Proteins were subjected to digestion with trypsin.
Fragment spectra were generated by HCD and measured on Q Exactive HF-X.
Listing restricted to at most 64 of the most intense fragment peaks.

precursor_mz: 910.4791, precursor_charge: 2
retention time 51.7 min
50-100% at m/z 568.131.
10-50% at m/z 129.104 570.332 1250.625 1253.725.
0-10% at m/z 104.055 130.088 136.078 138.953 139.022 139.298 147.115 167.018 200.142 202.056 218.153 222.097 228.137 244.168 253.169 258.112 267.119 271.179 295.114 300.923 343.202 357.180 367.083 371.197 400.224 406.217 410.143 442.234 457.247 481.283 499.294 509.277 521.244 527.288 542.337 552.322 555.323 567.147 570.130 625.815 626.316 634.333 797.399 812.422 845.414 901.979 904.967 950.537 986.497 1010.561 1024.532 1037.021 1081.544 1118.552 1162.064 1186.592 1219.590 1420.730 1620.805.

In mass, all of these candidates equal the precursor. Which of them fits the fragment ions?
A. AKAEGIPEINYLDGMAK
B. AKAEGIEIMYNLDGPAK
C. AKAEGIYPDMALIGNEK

Candidate A, AKAEGIPEINYLDGMAK. Match counts for b and y ions: 16 for A, 11 for B and 10 for C.

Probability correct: 0.99
Fragment ions:
147.115,y1
218.153,y2
406.217,y4
521.244,y5
634.333,y6
797.399,y7
1024.532,y9
1250.625,y11
625.815,y11^2
1420.730,y13
1620.805,y15
200.142,b2
271.179,b3
400.224,b4
457.247,b5
570.332,b6
129.104,y1-H2O
130.088,y1-NH3
253.169,b3-H2O
552.322,b6-H2O
542.337,a6
258.112,int. AEG
357.180,int. EIN
371.197,int. AEGI
104.055,M immonium
136.078,Y immonium
626.316,y11^2 isotope